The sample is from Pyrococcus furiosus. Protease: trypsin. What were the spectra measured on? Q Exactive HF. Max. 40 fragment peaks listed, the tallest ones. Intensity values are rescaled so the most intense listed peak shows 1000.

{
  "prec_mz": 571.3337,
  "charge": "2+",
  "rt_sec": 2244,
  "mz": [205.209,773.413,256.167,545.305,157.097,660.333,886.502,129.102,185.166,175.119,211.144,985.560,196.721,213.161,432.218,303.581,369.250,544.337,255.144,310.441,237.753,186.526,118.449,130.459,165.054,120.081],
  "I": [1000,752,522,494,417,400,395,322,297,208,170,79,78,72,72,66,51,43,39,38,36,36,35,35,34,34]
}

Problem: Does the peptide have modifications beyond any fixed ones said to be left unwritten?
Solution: No modification to report.

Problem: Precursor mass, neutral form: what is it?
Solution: It is 1140.653 Da, since (m/z − 1.00728) × 2 gives that value.

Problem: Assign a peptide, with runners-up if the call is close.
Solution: GVVILDLQER
Reliability: 0.99

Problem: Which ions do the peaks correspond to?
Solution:
129.102,a2
157.097,b2
175.119,y1
185.166,int. VI-CO
213.161,int. VI
256.167,b3
369.250,b4
432.218,y3
545.305,y4
660.333,y5
773.413,y6
886.502,y7
985.560,y8

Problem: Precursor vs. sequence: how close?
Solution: The calculated m/z equals 571.3324; accordingly, the error equals +2.3 ppm.

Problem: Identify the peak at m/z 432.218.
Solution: The signal at m/z 432.218 is annotated y3: the last 3 residues (QER), charge 1+.

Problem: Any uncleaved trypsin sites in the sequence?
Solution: Zero.

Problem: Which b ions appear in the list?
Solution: b2, b3 and b4.